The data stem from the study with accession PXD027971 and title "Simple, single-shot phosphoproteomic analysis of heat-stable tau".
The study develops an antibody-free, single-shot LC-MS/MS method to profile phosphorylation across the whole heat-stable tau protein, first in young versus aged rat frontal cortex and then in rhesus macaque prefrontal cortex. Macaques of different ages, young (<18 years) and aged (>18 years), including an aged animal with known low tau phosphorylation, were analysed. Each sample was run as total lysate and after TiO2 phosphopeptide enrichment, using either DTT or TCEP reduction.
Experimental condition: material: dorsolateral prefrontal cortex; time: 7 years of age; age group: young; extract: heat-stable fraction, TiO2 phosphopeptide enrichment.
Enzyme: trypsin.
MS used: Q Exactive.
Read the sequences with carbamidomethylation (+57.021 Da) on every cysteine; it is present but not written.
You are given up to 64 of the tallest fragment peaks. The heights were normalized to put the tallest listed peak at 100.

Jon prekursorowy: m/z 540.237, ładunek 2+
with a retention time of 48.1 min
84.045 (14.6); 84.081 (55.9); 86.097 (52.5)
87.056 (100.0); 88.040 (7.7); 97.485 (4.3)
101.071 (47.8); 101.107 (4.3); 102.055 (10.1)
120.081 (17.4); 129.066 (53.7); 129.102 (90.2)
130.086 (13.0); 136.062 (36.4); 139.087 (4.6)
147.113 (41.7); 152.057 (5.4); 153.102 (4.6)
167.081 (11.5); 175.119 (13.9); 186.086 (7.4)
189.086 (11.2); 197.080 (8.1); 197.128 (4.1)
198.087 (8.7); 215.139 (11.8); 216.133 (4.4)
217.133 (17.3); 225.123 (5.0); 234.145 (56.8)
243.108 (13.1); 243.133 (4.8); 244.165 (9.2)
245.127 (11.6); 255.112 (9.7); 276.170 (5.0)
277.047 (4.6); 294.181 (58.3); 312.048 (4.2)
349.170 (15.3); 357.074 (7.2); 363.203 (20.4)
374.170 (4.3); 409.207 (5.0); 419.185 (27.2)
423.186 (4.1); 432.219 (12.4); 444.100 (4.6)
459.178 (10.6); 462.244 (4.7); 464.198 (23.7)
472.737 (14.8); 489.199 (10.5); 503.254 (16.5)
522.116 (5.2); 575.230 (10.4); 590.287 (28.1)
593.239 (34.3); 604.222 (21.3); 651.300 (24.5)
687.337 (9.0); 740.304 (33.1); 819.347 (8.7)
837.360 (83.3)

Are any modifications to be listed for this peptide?
No reportable modification.

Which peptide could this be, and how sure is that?
1. GANPFEDDSK: near certain

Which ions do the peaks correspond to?
84.05 = immonium E-H2O, 84.08 = immonium K-NH3, 87.06 = immonium N, 88.04 = immonium D, 101.07 = a2, 101.11 = immonium K, 102.06 = immonium E, 120.08 = immonium F, 129.07 = b2, 129.10 = y1-H2O, 130.09 = y1-NH3, 147.11 = y1, 216.13 = y2-H2O, 234.15 = y2, 243.11 = b3, 349.17 = y3, 374.17 = internal-PFE, 419.19 = y7++, 464.20 = y4, 489.20 = internal-PFED, 575.23 = y5-H2O, 593.24 = y5, 604.22 = internal-PFEDD, 740.30 = y6, 819.35 = y7-H2O, 837.36 = y7

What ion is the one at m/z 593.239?
At m/z 593.239 the ion is y5, which denotes the last 5 residues (EDDSK), charge 1+.

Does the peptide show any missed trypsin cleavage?
Missed sites: 0.